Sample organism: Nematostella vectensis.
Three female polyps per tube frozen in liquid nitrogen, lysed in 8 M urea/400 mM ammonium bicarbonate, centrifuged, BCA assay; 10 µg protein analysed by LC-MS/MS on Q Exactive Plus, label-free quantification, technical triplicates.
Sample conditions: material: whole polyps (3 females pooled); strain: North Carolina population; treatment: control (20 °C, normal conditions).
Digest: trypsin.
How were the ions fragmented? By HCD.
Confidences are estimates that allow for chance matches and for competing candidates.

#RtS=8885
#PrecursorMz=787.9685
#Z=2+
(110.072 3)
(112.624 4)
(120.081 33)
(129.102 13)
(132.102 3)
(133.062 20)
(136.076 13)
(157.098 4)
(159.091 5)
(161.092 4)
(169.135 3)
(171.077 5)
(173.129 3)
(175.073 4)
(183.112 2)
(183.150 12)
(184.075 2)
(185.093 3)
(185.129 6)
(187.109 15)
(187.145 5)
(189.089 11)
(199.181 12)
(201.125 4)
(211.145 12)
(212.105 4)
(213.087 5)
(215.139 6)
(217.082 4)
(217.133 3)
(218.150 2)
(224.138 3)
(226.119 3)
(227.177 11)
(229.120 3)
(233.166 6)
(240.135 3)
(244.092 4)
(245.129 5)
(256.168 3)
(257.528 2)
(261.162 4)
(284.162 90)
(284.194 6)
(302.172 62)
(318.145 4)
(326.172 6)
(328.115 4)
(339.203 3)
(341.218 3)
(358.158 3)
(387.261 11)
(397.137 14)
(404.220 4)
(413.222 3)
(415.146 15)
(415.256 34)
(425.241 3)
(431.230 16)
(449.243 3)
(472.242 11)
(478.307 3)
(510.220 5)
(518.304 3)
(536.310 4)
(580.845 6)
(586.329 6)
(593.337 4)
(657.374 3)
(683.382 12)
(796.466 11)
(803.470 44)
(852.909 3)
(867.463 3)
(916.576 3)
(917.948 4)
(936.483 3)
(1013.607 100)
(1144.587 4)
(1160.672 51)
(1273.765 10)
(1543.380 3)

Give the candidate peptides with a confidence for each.
STIIFPLPIDFIAK
Confidence in the match: 0.99

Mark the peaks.
- 120.081: immonium F
- 129.102: y1-18
- 161.092: a2
- 171.077: b2-18
- 183.150: PL-28 internal
- 185.129: IA internal
- 187.145: TI-28 internal
- 189.089: b2
- 199.181: II-28 internal
- 201.125: y2-17
- 211.145: PL internal
- 215.139: TI internal
- 217.133: FP-28 internal
- 218.150: y2
- 227.177: II internal
- 229.120: ID internal
- 233.166: IF-28 internal
- 245.129: FP internal
- 261.162: IF internal
- 284.162: b3-18
- 302.172: b3
- 326.172: PID internal
- 387.261: a4
- 415.256: b4
- 478.307: y4
- 536.310: PLPID internal
- 580.845: y10^2+
- 586.329: PIDFI internal
- 593.337: y5
- 683.382: PLPIDF internal
- 803.470: y7
- 1013.607: y9
- 1160.672: y10
- 1273.765: y11

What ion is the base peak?
The ion at m/z 1013.607 is y9, corresponding to the last 9 residues (PLPIDFIAK), charge 1+.

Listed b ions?
b2, b3 and b4.

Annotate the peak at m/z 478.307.
The ion y4 accounts for m/z 478.307: the last 4 residues (FIAK), charge 1+.

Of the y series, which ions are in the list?
y2, y4, y5, y7, y9, y10 and y11.